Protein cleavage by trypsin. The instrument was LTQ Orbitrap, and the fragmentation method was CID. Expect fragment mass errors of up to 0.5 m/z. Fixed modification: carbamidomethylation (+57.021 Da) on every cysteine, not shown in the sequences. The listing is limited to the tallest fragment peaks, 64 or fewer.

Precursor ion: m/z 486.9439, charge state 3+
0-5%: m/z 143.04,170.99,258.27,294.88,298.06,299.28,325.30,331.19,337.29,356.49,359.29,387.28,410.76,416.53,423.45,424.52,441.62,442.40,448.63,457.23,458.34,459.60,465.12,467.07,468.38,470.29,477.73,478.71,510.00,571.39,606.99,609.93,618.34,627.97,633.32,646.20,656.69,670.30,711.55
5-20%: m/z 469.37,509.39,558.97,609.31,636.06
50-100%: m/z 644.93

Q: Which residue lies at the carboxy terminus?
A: Lysine (K)

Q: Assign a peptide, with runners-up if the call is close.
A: AVATVVEELKANSK, probability 0.99

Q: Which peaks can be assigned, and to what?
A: [(644.93, "y12²⁺"), (636.06, "y12-H2O²⁺"), (558.97, "y10²⁺"), (509.39, "y9²⁺"), (609.31, "y11²⁺"), (170.99, "b2"), (442.40, "b5"), (143.04, "a2")]

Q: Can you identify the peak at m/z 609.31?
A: m/z 609.31 is labelled y11²⁺, which refers to the last 11 residues (TVVEELKANSK), charge 2+.